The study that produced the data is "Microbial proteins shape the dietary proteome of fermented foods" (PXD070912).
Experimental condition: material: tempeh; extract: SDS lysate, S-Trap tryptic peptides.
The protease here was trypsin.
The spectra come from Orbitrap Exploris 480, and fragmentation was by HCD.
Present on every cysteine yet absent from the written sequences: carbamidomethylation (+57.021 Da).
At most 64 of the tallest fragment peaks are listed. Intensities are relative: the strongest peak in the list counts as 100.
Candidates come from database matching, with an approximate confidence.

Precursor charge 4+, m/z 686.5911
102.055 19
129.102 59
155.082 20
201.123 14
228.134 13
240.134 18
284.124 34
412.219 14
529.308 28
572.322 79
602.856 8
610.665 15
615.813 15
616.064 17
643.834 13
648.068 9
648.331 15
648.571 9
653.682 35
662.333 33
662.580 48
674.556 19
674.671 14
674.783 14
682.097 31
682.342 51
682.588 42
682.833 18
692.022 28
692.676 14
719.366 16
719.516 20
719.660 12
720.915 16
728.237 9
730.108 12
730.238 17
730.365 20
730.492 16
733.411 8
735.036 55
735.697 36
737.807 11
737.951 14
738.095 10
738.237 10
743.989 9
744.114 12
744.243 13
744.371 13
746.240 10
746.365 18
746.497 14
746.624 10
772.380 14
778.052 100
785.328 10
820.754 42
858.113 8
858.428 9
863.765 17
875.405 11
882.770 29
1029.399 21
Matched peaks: y10^2 (602.856), y13^3 +QPR (529.308), y14^3 +E (572.322), y15^3 +D (610.665), y16^3 +E (653.682), y17^3 +D (692.022), y18^3 +E (735.036), y19^3 +E (778.052), y20^3 +K (820.754), y20^4 (615.813), y21^3 +E (863.765), y22^3 +G (882.770), y22^4 (662.333), b2 +PG (155.082), b3 +E (284.124), b4 +K (412.219), b7 +EED (785.328), b9 +ED (1029.399), b15^2 (875.405), y6-NH3 (733.411), y12-NH3^2 (720.915), precursor-H2O^4 (682.097), precursor-NH3^4 (682.342), imm. E (102.055), y20^4 iso1 (616.064), y22^4 iso1 (662.580), precursor-NH3^4 iso1 (682.588), precursor-NH3^4 iso2 (682.833)
Top candidate: PGEKEEDEDEQPRPIPFPRPQPR
Confidence: 0.99
Other contenders: n/a
Mods: none
Molecular formula: C119H183N35O40
Monoisotopic mass: 2742.3362 Da
Precursor error: -0.3 ppm
Explained intensity: 61%
Neutral mass: 2742.335 Da
Peptide ends: one end was not made by the enzyme
Order taken from the database: Q11-R13, P14-I15, P16-R23